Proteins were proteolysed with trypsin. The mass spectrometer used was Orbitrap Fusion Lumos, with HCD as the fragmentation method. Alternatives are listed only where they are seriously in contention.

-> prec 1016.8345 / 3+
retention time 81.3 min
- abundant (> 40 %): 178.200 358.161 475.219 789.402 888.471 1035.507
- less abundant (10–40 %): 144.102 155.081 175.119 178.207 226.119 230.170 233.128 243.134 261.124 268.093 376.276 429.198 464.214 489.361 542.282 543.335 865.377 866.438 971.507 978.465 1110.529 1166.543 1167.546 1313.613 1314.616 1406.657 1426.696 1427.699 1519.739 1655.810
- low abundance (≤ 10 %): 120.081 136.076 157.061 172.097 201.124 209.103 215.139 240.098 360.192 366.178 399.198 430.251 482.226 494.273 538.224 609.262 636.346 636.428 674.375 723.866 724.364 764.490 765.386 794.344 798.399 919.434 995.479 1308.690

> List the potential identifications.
{"[TMT6plex]-EALMDVM[Oxidation]PYVDILFGNETEAATFAR": 0.99}

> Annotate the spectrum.
120.081: imm(F) | 136.076: imm(Y) | 175.119: y1 | 230.170: intact tag | 360.192: int PYV | 430.251: b2 | 475.219: int PYVD | 494.273: y4 | 543.335: b3 | 636.346: y6 | 674.375: b4 | 765.386: y7 | 789.402: b5 | 866.438: y8 | 888.471: b6 | 971.507: b7-64 | 995.479: y9 | 1035.507: b7 | 1166.543: y11 | 1167.546: y11 iso1 | 1313.613: y12 | 1314.616: y12 iso1 | 1426.696: y13 | 1427.699: y13 iso1

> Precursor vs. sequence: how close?
Error -0.2 ppm vs. calculated m/z 1016.8347.

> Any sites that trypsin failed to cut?
Missed sites: 0.